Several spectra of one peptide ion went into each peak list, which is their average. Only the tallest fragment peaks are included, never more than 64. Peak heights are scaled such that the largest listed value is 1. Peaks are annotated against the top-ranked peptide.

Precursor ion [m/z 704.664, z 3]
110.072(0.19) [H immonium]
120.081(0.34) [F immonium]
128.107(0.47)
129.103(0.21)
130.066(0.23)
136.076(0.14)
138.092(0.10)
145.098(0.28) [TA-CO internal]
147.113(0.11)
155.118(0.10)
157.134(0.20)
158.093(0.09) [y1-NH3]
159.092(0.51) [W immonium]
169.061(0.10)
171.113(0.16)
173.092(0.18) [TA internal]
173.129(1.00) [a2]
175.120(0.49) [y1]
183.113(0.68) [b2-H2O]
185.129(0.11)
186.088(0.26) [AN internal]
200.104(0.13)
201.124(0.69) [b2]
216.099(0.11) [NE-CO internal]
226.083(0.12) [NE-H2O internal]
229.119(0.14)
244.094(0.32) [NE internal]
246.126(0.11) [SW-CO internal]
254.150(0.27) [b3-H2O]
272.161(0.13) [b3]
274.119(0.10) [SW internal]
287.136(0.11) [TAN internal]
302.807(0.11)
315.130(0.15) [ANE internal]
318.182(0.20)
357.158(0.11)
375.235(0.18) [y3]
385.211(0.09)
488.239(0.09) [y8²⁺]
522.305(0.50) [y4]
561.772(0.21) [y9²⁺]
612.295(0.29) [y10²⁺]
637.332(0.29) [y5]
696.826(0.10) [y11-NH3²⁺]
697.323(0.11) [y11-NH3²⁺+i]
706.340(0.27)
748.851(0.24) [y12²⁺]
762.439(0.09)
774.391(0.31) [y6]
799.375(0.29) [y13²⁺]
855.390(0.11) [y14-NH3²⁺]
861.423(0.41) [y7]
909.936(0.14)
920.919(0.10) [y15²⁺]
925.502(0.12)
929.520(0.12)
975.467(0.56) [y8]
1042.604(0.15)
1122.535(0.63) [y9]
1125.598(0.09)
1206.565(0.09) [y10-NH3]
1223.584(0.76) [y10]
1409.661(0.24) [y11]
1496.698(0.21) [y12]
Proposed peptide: VTANETSWTFNSHDFSLR [0.99]
Modifications: none | Elemental formula: C93H134N26O31 | Matched intensity: 76% | Bond coverage: 14 of 17 | Order not shown by the fragments: V1-T2, N4-E5, S16-L17

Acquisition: Derived from Escherichia coli. Fragmented by HCD.